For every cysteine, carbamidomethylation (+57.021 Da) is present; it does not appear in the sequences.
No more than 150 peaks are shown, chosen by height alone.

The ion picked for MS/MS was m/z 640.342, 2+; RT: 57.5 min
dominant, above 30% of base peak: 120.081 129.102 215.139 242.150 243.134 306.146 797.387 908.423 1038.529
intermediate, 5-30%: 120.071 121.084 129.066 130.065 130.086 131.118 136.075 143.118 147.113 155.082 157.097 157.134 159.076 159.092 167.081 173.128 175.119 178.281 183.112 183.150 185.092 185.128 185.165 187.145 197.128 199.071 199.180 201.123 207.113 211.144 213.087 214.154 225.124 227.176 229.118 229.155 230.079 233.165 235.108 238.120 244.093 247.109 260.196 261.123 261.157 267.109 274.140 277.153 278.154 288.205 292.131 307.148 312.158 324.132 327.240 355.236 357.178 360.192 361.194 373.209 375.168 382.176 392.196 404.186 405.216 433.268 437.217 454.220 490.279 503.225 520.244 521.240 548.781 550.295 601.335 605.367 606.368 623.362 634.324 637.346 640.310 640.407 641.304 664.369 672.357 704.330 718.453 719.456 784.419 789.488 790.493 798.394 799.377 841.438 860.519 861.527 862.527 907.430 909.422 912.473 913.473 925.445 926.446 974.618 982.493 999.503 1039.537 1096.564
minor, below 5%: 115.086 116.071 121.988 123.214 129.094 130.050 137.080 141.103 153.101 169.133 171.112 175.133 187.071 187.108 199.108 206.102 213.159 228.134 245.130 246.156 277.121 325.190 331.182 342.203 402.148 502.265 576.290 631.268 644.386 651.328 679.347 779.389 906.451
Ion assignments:
- 147.113: y1 +K
- 278.154: y2 +M
- 392.196: y3 +N
- 521.240: y4 +E
- 634.324: y5 +I
- 797.387: y6 +Y
- 925.445: y7 +Q
- 1038.529: y8 +L
- 129.066: b2 +AG
- 242.150: b3 +I
- 355.236: b4 +L
- 129.102: y1-H2O
- 130.086: y1-NH3
- 261.123: y2-NH3
- 375.168: y3-NH3
- 503.225: y4-H2O
- 907.430: y7-H2O
- 908.423: y7-NH3
- 454.220: y7-H2O(2+)
- 214.154: a3
- 327.240: a4
- 357.178: int IEN
- 405.216: int LQY
- 520.244: int YIEN
- 136.075: Imm-Y
- 137.080: Imm-Y M+1
- 798.394: y6 M+1
- 909.422: y7-NH3 M+1
- 926.446: y7 M+1
- 1039.537: y8 M+1
Peptide: AGILQYIENMK (high, 99%)
Cleavages seen: 9 of 10
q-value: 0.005
Observed mass: 1278.669 Da

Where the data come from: The protein sample was treated with trypsin for digestion. Mass spectrometer used: Orbitrap Fusion Lumos.